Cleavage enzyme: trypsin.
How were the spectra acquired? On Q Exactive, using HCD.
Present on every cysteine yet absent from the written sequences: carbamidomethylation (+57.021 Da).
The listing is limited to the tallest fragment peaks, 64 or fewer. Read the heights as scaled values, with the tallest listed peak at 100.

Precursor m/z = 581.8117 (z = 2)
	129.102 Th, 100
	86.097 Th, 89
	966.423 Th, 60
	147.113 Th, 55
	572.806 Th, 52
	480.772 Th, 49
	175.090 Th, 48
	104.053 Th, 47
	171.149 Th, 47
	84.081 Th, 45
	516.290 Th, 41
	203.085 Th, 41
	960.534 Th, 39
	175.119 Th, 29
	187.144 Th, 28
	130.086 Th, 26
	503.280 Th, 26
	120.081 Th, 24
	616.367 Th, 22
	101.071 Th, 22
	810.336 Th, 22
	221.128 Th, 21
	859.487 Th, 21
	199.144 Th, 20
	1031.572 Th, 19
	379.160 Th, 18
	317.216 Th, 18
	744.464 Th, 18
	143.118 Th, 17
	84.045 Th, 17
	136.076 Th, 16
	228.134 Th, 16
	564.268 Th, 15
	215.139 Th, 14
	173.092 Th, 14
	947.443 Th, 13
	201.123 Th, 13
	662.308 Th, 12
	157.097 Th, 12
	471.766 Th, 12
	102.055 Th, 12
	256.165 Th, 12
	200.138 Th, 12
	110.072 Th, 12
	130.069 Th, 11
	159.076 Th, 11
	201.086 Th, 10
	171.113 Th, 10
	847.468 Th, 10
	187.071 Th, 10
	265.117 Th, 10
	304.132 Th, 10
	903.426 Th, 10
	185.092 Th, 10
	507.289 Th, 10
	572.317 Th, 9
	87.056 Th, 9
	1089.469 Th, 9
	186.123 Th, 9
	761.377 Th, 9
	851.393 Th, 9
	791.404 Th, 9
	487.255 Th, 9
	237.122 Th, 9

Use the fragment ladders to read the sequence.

Precursor: m/z 581.8117; charge: 2+; neutral mass: 1161.609 Da.

y-ion ladder, read starting at the C-terminus, from H2O plus a proton (19.018):
y1 147.113: +128.095 = K
y3 317.216: +170.103 = a gap (could be A + V, or G + L/I, in either order)
y ion 503.280: +186.064 = a gap (could be W, or A + D, or E + G, in either order)
y ion 616.367: +113.087 = L/I
y ion 744.464: +128.097 = K
y ion 859.487: +115.023 = D
y ion 960.534: +101.047 = T
y ion 1031.572: +71.038 = A
Gap from the last y ion to MH+: 131.04 = M

b ladder (N-terminus first), start = proton (1.007):
b2 203.085: +202.078 = a gap (could be A + M, or D + S, or T + T, in either order)
b3 304.132: +101.047 = T
b ion 903.426: +599.294 = a gap, not read here
From the end of the b ladder to the whole peptide (MH+, less water): 241.18 = a gap (could be K + L/I, in either order)

From b 903.426, y 317.216 and the neutral mass: 57.02 = G
From b 903.426, y 147.113 and the neutral mass: 113.08 = L/I

So far the sequence reads MATDKL[186.064]GLK, with masses in place of the unread parts. Leu and Ile weigh the same, so both are written L.

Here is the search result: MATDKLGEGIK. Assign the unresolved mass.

Gap 186.064 -> GE (186.064)
Its calculated mass is 1161.606 Da, and the precursor gives 1161.609.

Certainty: 99%
Peak annotations: {"84.045": "Imm-E-H2O", "84.081": "Imm-K-NH3", "86.097": "Imm-L/I", "102.055": "Imm-E", "104.053": "Imm-M", "129.102": "y1-H2O", "130.086": "y1-NH3", "143.118": "int LG-CO", "147.113": "y1", "159.076": "int GE-CO", "171.113": "int LG", "173.092": "int AT", "175.090": "a2", "187.071": "int GE", "203.085": "b2", "304.132": "b3", "317.216": "y3", "471.766": "y9-H2O++", "480.772": "y9++", "503.280": "y5", "507.289": "y10-H2O++", "516.290": "y10++", "572.806": "prec-H2O++", "616.367": "y6", "744.464": "y7", "859.487": "y8", "903.426": "b9", "960.534": "y9", "1031.572": "y10"}